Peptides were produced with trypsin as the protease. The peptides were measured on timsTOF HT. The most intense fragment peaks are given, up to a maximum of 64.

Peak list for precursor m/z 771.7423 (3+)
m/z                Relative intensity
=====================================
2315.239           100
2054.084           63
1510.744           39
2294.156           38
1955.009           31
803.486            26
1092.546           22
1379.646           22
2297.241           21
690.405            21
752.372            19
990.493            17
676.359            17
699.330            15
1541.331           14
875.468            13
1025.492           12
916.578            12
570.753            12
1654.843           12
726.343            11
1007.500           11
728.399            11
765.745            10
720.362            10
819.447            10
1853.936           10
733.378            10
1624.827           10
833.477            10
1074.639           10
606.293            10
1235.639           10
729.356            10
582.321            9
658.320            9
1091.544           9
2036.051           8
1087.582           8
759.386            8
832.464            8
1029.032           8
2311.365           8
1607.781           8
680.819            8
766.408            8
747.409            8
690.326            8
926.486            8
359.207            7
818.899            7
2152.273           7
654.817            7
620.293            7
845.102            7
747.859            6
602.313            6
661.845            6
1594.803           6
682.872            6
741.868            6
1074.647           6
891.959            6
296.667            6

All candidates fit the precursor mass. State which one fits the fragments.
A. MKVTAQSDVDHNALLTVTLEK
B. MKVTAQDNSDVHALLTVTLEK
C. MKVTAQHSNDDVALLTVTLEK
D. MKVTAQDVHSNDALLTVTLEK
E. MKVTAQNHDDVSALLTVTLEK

Option: E; peptide: MKVTAQNHDDVSALLTVTLEK. b and y ions that find a matching peak: 11 for A, 11 for B, 11 for C, 12 for D and 15 for E.

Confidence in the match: confident, 99%
Marked peaks: 359.21 [b3], 570.75 [b10(2+)], 620.29 [b11(2+)], 654.82 [b12-H2O(2+)], 690.33 [b13-H2O(2+)], 690.41 [y6], 699.33 [b13(2+)], 765.75 [precursor-H2O(3+)], 803.49 [y7], 891.96 [y16(2+)], 916.58 [y8], 1025.49 [b9], 1074.64 [y10], 1379.65 [b13-H2O], 1510.74 [b14], 1654.84 [y15], 1853.94 [y17], 1955.01 [y18], 2036.05 [y19-H2O], 2054.08 [y19]